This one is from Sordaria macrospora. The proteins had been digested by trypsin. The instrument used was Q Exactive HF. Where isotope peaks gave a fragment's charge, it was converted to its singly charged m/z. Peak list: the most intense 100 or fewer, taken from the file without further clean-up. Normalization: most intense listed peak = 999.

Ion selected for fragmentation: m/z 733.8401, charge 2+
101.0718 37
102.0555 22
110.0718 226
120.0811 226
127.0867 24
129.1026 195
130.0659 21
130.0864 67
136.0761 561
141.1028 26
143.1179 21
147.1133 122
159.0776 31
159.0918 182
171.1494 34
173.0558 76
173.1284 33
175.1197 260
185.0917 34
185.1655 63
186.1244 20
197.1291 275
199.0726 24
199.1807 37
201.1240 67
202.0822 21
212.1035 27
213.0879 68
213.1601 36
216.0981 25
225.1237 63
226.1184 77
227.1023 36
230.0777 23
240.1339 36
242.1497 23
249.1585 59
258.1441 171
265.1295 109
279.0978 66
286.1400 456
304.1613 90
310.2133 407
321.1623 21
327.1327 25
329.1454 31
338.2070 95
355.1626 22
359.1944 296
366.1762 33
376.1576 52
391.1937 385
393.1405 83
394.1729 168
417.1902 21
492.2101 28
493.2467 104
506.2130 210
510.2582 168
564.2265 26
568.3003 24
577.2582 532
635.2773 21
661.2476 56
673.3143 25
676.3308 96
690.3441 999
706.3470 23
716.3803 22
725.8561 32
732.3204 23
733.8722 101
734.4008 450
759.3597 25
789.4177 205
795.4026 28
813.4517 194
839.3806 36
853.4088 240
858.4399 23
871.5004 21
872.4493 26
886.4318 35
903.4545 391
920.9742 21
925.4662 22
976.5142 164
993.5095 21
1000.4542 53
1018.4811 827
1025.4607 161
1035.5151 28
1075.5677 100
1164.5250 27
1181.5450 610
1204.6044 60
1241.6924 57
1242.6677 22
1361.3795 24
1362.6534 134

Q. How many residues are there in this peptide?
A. Length: 13 residues.

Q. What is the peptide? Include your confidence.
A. DGLYDNVLADSER, probability 0.99

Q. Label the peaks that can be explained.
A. {"175.1197": "y1", "304.1613": "y2", "391.1937": "y3", "577.2582": "y5", "690.3441": "y6", "789.4177": "y7", "903.4545": "y8", "1018.4811": "y9", "1181.5450": "y10", "676.3308": "y12²⁺", "173.0558": "b2", "286.1400": "b3", "564.2265": "b5", "673.3143": "y6-NH3", "886.4318": "y8-NH3", "1164.5250": "y10-NH3", "661.2476": "b6-NH3", "258.1441": "a3", "185.1655": "int. VL-CO", "202.0822": "int. DN-CO", "213.1601": "int. VL", "230.0777": "int. DN", "279.0978": "int. YD", "329.1454": "int. DNV", "393.1405": "int. YDN", "492.2101": "int. YDNV", "102.0555": "imm(E)", "136.0761": "imm(Y)"}